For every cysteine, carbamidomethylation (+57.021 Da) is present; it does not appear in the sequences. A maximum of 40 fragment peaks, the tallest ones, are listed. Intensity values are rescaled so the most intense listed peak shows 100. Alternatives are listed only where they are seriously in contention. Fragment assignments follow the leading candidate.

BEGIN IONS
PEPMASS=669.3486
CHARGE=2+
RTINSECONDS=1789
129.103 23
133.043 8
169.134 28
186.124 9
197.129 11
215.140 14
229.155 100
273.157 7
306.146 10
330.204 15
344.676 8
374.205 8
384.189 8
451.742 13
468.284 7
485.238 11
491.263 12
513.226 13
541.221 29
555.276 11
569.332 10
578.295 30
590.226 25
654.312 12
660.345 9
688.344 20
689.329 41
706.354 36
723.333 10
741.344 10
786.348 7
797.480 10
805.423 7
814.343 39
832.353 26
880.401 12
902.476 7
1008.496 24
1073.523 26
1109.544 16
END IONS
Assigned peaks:
- 229.155: y2 +PL
- 330.204: y3 +T
- 797.480: y7
- 541.221: b5
- 880.401: b8 +PEL
- 1008.496: b9 +K
- 1109.544: b10 +T
- 555.276: b10^2+
- 133.043: a1
- 513.226: a5
- 660.345: p-H2O^2+
- 468.284: int. PELK
- 569.332: int. PELKT
Top hit: CTAAHPELKTPL - 80%
Measured neutral mass: 1336.683 Da

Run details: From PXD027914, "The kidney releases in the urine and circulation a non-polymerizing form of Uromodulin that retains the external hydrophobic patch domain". Origin (species): Homo sapiens. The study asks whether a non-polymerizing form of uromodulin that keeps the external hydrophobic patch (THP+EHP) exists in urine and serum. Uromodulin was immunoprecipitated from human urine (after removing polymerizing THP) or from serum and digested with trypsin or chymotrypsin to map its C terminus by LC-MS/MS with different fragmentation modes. Experimental condition: method: Orbitrap Fusion Lumos, chymotrypsin digest, EThcD. Proteolysis was carried out with chymotrypsin. Fragmentation by HCD.